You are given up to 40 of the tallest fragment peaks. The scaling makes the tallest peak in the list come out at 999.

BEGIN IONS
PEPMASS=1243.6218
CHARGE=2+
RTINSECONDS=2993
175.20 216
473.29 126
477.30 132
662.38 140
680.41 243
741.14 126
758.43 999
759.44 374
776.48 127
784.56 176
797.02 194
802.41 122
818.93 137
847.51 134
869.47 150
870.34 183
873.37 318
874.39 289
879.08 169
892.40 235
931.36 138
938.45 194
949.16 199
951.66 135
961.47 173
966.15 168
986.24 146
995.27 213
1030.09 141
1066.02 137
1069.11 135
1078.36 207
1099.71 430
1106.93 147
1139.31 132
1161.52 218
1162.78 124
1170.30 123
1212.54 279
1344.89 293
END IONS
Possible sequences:
1) ISNPDM(+15.99)QAQAAMLIIDPSTGQIR: moderate, 70%
2) ISNPDMQAQAAM(+15.99)LIIDPSTGQIR: very low, 20%
From protein: Penicillin-binding protein 1A (Ccel_2876, B8I870)
Location: 364-386
Taxon: Ruminiclostridium cellulolyticum
Interpreted peaks, assuming the first:
m/z 175.20: y1
m/z 473.29: y4
m/z 758.43: y7
m/z 759.44: y7 13C
m/z 802.41: b7
m/z 873.37: y8 or b8
m/z 1099.71: y10
m/z 1212.54: y11

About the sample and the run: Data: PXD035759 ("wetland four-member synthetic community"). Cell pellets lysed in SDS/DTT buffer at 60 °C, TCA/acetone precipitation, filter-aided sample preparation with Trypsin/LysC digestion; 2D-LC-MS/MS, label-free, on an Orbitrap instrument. Cleaved with trypsin. Fragmentation was carried out by HCD, with LTQ Orbitrap Elite as the instrument. Fragment tolerance: 0.5 m/z.